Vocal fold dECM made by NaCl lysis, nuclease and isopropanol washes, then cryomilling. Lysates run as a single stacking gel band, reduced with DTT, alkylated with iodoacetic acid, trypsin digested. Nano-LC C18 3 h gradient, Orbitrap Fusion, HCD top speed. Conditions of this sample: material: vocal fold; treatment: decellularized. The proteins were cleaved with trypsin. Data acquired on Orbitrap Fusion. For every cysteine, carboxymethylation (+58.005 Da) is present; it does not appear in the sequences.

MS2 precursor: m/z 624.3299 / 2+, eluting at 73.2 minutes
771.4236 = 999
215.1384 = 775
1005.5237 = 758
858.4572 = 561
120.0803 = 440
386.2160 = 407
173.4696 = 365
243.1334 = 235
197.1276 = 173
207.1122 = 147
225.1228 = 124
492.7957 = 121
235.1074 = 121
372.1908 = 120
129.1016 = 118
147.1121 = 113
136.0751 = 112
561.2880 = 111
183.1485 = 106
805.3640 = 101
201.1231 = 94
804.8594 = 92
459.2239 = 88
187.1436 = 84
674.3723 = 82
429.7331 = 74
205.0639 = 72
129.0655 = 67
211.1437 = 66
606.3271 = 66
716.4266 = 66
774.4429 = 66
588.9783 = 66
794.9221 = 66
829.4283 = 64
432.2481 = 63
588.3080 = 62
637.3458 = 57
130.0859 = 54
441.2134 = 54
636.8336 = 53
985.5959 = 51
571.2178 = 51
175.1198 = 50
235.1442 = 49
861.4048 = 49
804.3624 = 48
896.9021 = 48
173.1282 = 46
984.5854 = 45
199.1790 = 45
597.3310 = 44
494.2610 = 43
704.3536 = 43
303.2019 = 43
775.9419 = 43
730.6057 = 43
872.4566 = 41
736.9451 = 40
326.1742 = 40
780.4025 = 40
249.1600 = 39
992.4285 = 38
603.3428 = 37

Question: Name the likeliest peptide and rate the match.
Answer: EIFSPLEEGVK
ID confidence: secure, 99%
Competing matches: none

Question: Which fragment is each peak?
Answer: y1 147.1121, y3 303.2019, y4 432.2481, y5 561.2880, y6 674.3723, y7 771.4236, y7^2+ 386.2160, y8 858.4572, y8^2+ 429.7331, y9 1005.5237, b2 243.1334, y1-H2O 129.1016, y1-NH3 130.0859, y9-H2O^2+ 494.2610, b2-H2O 225.1228, b3-H2O 372.1908, b4-H2O 459.2239, a2 215.1384, internal PL-CO 183.1485, internal FS-CO 207.1122, internal PL 211.1437, internal FS 235.1074, imm F 120.0803

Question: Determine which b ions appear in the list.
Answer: b2.

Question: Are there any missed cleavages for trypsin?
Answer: There are none.

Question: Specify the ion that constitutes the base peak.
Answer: The ion y7 gives the peak at m/z 771.4236; it corresponds to the last 7 residues (PLEEGVK), charge 1+.